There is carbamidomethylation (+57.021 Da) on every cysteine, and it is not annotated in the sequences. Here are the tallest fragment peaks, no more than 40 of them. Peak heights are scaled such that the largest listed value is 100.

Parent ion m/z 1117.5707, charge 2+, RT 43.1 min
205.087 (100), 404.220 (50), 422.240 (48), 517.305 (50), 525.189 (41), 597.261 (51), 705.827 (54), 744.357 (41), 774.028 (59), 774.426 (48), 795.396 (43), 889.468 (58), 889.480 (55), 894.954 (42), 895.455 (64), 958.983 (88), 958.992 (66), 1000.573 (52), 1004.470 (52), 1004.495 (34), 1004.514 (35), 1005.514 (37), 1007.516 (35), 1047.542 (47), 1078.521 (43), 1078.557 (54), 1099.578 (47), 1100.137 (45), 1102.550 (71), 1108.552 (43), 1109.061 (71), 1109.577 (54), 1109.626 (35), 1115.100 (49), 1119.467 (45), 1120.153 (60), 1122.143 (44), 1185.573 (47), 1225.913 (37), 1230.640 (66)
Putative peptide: GFIQSLKDDPSQSTNVLGEAK (0.85); or something else (0.15)
Modifications: none | Chemical formula: C96H156N26O35 | Precursor mass error: +1.9 ppm | Backbone bonds with an ion: 6 of 20 | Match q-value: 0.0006 | From protein: Immunoglobulin G-binding protein A (spa, P38507) | Protein positions: 124-144 | Neutral mass: 2233.127 Da | Peptide ends: one end was not made by the enzyme | Stretches of unproven order: G1-I3, S5-D8, P10-V16, G18-K21
Annotated peaks: 404.220 is y4; 517.305 is y5; 744.357 is b14-NH3 2+; 889.480 is b8; 894.954 is y17 2+; 895.455 is y17 2+ isotope; 958.983 is y18 2+; 1004.514 is b9; 1005.514 is b9 isotope; 1108.552 is precursor-H2O 2+; 1109.061 is precursor-NH3 2+; 1230.640 is y12

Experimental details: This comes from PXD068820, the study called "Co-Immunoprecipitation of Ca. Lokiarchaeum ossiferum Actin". The sample derives from Candidatus Lokiarchaeum ossiferum. Sample conditions: material: formaldehyde-crosslinked cell lysate; treatment: anti-Lokiactin antibody pull-down; extract: immunoprecipitation, on-bead digest. The proteins underwent trypsin digestion. Measured on timsTOF HT.